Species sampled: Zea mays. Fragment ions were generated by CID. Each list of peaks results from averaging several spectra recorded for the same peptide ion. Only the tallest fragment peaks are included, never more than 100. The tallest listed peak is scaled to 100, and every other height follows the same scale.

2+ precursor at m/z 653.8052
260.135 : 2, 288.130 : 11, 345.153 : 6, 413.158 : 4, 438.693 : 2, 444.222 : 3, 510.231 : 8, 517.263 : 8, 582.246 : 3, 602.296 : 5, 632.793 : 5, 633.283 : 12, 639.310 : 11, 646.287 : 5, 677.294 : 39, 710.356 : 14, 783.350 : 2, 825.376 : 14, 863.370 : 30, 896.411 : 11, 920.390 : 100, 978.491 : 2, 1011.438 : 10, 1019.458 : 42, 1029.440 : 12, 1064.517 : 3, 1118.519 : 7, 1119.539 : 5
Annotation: {"y7": 920.390, "y8": 1019.458, "y5": 677.294, "y6": 863.370, "b3": 288.130, "y8^2+": 510.231, "y4": 517.263, "y9": 1118.519, "y9 isotope": 1119.539, "b5": 444.222, "a3": 260.135}
Rank 1: GMVVGWC[Carbamidomethyl]DQVR
Estimated probability: 99%
Other possibilities: nothing close
PTMs: carbamidomethylation on C7; Molecular formula: C55H87N17O16S2; Intensity explained: 68%; Bond coverage: 6 of 10; Residues whose order the peaks leave open: G1-M2, D8-R11